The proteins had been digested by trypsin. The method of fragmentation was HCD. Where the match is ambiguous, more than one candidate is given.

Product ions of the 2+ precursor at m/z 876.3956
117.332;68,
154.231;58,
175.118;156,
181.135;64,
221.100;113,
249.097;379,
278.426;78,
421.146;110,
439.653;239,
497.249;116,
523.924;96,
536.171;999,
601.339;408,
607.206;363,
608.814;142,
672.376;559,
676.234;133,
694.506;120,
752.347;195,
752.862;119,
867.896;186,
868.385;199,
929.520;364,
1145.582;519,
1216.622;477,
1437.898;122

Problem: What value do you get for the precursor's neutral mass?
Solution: (m/z − 1.00728) × 2 = 1750.777 Da.

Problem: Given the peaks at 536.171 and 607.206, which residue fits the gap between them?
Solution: Observed 71.035, residue mass 71.037, matched to alanine (A).

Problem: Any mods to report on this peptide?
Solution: Yes, this peptide has cyclisation to pyroglutamate on the N-terminus.

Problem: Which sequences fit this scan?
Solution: [Gln->pyro-Glu]-QHGDDASEEKAANQIR
Chance of being right: 0.99
Other candidates: none in contention

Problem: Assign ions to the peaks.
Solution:
mz,ion
175.118,y1
601.339,y5
672.376,y6
929.520,y8
1145.582,y10
1216.622,y11
608.814,y11++
752.347,y14++
249.097,b2
421.146,b4
536.171,b5
607.206,b6
676.234,b7-H2O
221.100,a2

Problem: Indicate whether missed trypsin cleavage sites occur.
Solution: 1, on the C-terminal side of K10.